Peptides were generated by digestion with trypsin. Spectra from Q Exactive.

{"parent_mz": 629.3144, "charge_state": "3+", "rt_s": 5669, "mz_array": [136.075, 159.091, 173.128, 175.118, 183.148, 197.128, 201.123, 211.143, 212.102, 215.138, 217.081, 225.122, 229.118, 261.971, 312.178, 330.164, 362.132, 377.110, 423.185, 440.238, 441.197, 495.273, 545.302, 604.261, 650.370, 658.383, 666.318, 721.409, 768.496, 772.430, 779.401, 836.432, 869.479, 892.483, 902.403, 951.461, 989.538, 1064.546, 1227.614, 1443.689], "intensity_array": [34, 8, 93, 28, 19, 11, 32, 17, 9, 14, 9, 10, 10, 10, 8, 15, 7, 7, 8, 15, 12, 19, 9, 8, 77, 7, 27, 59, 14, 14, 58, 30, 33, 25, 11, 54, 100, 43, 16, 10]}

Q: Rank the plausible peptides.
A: TVELDTYLDDAPIQHR
Reliability: almost certain, 99%

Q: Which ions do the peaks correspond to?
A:
- 136.08: imm Y
- 173.13: a2
- 175.12: y1
- 183.15: PI-CO internal
- 201.12: b2
- 211.14: PI internal
- 217.08: DT internal
- 229.12: VE internal
- 312.18: y2
- 330.16: b3
- 440.24: y3
- 650.37: y5
- 721.41: y6
- 836.43: y7
- 951.46: y8
- 1064.55: y9
- 1227.61: y10
- 1443.69: y12
Further peaks fit a co-eluting peptide: DGLTHYSQLPNIEQLR (3+), giving y4 545.30, y5 658.38, y6 772.43, y7 869.48, b8 902.40